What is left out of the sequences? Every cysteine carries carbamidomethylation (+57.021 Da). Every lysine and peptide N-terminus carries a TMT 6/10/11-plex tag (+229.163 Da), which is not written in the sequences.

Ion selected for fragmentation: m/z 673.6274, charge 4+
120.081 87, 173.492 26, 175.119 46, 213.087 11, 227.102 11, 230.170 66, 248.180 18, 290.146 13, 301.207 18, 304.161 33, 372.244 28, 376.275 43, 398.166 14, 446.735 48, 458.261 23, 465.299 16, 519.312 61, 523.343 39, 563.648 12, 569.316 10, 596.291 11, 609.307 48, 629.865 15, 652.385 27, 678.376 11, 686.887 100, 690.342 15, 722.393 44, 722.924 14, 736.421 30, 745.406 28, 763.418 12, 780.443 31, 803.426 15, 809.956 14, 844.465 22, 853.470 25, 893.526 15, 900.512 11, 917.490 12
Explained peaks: [(175.12, "y1"), (290.15, "y2"), (446.74, "y7^2"), (596.29, "y10^2"), (301.21, "b1"), (372.24, "b2"), (519.31, "b3"), (745.41, "b5"), (917.49, "b7"), (900.51, "b13^2"), (120.08, "imm. F"), (230.17, "tag ion")]
Assignment: AAFPEATIIKPSDIFGREDR (very likely)
Modifications: only the fixed ones
Calculated monoisotopic mass: 2690.4797 Da
Intensity explained: 38%
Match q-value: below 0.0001

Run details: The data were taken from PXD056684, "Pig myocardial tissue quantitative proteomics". The sample was taken from Sus scrofa domesticus. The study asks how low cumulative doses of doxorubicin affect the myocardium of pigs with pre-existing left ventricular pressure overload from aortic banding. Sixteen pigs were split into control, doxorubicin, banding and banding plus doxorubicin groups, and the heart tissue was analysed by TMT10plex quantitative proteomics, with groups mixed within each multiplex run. Sample details: strain: Large White; material: myocardial tissue. Enzyme: trypsin. Mass spectrometer Orbitrap Fusion, fragmentation HCD.